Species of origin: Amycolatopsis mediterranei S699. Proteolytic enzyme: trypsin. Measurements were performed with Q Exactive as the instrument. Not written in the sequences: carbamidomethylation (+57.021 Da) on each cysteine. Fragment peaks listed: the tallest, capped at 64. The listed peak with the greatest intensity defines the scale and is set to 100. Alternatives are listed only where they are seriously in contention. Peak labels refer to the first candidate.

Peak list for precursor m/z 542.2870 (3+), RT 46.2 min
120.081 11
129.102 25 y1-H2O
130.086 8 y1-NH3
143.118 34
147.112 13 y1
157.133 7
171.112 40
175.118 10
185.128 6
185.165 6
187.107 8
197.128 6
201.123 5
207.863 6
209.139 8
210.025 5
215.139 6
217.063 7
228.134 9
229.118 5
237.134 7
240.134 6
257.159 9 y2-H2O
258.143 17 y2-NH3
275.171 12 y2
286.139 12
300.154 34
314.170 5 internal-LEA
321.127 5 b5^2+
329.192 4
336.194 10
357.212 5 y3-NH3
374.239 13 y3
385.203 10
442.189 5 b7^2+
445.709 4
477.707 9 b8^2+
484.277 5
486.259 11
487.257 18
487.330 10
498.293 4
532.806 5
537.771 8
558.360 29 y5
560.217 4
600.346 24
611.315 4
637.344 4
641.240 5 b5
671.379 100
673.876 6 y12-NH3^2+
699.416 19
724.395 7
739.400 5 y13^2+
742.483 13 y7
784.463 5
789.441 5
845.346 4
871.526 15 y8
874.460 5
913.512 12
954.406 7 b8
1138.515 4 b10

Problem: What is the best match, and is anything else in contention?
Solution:
- M(ox)NQNHLEAIALVQK (confidence 0.99)
Looks chimeric with: GLEIPAAAVSR (2+, m/z 542.31): 171.112 b2, 175.118 y1, 300.154 b3, 671.379 y7, 784.463 y8, 913.512 y9